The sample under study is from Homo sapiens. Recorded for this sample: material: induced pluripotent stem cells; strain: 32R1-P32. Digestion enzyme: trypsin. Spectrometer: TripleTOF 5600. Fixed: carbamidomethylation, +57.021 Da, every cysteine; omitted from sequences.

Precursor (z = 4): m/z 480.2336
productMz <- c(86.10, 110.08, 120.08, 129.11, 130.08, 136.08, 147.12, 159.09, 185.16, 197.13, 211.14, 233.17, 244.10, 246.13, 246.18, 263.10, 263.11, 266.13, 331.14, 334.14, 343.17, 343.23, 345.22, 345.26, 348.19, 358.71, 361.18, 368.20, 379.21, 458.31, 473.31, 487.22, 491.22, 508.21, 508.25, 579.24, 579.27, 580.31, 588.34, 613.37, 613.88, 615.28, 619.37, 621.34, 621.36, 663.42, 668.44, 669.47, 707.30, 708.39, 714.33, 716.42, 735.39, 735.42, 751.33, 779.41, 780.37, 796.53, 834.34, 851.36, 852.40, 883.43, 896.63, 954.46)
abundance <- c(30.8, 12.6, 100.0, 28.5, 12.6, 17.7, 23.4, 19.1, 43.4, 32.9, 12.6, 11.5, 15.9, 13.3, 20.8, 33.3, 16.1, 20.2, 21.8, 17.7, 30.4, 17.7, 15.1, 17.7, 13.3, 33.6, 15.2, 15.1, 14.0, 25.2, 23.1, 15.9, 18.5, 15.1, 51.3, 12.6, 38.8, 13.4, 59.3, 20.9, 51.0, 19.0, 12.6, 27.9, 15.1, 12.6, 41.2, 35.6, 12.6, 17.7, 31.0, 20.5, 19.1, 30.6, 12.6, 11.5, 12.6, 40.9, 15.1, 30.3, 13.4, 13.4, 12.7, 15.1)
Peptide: HQLEIFDALGSQACSNK (0.99)
Formula: C81H128N24O28S | Precursor mass error: +0.1 ppm | Share of listed intensity explained: 24% | Bonds covered: 10 of 16 | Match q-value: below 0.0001 | Protein: Microtubule-actin cross-linking factor 1, isoforms 1/2/3/4/5 (MACF1, Q9UPN3) | Protein positions: 5036-5052 | Measured neutral mass: 1916.905 Da
Assignments: 120.08: Imm-F | 130.08: y1-NH3 | 266.13: b2 | 348.19: y3 | 379.21: b3 | 491.22: b4-NH3 | 508.21: y4 | 508.25: b4 | 621.34: b5 | 707.30: y6 | 834.34: y8-NH3 | 851.36: y8 | 883.43: b7 | 954.46: b8